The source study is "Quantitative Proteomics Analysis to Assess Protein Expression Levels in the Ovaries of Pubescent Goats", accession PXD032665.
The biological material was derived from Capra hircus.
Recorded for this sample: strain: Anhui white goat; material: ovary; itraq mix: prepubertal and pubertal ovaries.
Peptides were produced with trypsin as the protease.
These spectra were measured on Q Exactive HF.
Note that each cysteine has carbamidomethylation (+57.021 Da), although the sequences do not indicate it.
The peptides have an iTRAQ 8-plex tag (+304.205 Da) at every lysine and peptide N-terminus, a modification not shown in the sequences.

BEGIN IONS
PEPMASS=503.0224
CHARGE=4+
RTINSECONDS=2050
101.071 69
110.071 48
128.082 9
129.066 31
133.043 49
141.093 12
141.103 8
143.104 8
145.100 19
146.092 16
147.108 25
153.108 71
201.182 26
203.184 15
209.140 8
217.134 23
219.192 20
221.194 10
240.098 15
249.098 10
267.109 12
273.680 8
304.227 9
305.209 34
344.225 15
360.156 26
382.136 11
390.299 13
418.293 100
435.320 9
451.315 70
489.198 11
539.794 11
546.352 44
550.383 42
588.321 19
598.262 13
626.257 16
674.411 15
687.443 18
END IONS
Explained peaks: y_1 (451.32) | y_2 (550.38) | y_3 (687.44) | y_3(2+) (344.23) | y_6(2+) (539.79) | y_7(2+) (588.32) | b_1 (418.29) | b_2 (546.35) | b_3 (674.41) | a_1 (390.30) | internal PFD (360.16) | internal DEH (382.14) | internal PFDE (489.20) | internal PFDEH (626.26) | immonium Q (101.07) | immonium H (110.07) | immonium C(cam) (133.04) | tag ion (305.21)
Best match: LQQCPFDEHVK (99%)
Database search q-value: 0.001 | Measured neutral mass: 2008.060 Da | Termini: one end was not made by the enzyme